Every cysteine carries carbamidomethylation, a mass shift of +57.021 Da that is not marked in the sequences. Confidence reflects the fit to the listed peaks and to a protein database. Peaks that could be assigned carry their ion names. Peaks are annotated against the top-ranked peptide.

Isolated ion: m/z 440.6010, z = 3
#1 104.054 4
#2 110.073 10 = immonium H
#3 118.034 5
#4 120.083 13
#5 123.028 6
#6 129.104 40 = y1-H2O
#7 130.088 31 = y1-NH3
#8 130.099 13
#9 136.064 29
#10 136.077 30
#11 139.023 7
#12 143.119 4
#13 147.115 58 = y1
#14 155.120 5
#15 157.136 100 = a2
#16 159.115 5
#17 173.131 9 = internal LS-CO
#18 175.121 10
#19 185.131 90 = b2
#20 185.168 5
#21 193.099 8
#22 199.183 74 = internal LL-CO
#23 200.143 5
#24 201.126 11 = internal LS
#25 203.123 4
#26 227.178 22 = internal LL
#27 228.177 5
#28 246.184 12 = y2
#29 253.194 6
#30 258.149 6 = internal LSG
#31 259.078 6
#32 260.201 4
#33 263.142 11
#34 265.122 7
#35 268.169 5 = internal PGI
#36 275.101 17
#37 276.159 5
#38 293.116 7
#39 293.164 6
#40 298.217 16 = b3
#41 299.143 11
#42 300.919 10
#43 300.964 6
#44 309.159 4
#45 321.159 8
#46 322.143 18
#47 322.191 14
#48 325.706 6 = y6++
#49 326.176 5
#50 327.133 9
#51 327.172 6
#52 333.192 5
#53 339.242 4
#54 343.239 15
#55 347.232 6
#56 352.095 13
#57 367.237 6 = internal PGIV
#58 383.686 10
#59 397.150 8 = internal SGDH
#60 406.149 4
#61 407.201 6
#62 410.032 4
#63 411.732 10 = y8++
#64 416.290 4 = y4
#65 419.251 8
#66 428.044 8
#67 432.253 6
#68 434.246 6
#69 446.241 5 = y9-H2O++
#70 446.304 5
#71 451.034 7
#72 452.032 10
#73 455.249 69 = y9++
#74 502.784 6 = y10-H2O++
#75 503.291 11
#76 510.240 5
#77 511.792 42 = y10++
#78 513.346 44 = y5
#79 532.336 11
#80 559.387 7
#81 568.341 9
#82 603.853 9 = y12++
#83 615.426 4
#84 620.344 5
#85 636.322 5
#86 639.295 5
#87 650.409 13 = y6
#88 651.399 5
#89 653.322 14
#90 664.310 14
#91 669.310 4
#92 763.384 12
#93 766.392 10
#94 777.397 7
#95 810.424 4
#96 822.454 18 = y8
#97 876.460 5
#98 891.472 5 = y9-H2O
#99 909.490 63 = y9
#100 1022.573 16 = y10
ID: LALLSGDHPGIVK (99%)
Mods: none
Precursor error: +15.3 ppm
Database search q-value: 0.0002
Protein: Pyrroline-5-carboxylate reductase (proC, A0AAW9JUV1)
Residues: 219-231
Precursor neutral mass: 1318.781 Da

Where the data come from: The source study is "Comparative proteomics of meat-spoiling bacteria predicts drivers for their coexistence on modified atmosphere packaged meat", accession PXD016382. Sample conditions: material: bacterial cells; medium: meat simulation medium; time: exponential growth phase. Proteins were digested with trypsin. The measurements used Q Exactive HF-X as the mass spectrometer and HCD for fragmentation.